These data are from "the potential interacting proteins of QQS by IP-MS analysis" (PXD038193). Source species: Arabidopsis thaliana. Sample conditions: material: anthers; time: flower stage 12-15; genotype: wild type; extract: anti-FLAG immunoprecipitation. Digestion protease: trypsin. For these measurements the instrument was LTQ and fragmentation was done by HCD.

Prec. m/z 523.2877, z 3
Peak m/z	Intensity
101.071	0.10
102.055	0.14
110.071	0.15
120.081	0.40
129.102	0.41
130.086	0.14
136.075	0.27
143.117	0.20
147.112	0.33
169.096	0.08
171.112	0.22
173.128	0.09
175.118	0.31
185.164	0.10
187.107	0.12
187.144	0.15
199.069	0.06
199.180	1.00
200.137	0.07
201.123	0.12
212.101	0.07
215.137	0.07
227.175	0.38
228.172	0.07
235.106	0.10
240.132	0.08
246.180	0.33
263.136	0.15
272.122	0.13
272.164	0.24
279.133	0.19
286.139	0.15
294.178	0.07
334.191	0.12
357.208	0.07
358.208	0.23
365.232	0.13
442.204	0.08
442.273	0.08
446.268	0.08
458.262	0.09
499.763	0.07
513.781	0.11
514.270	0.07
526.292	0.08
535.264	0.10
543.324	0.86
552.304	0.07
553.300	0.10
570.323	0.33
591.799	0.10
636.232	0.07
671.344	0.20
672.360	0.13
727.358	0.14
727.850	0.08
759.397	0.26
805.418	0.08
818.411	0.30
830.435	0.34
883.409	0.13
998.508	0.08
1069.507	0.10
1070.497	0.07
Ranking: {"IIGATNPAASEPGTIR": 0.99}
Molecular formula: C67H114N20O23; Theoretical neutral mass: 1566.8366 Da; Precursor mass error: +3.0 ppm; Matched intensity: 46%; Source protein: Nucleoside diphosphate kinase 1 (NDK1, P39207); Protein positions: 87-102; Observed mass: 1566.841 Da
Peaks accounted for:
  199.180 a2
  543.324 y5
  227.175 b2
  830.435 y8
  570.323 b6
  175.118 y1
  759.397 y7
  272.164 y5 2+
  671.344 y14 2+
  187.144 int. TI-CO
  102.055 imm E
  672.360 y6
  553.300 b6-NH3
  169.096 int. PA
  446.268 y4
  998.508 y10
  240.132 int. PAA
  526.292 y5-NH3
  215.137 int. TI
  552.304 b6-H2O
  499.763 y10 2+
  212.101 int. NP
Apparently also in the isolation window: LGDVISVHQC[+57.0215]PDVK/3 at m/z 522.94, with y1 147.112, b2 171.112, y2 246.180, b3 286.139, y4 458.262, y7 883.409, y9 1069.507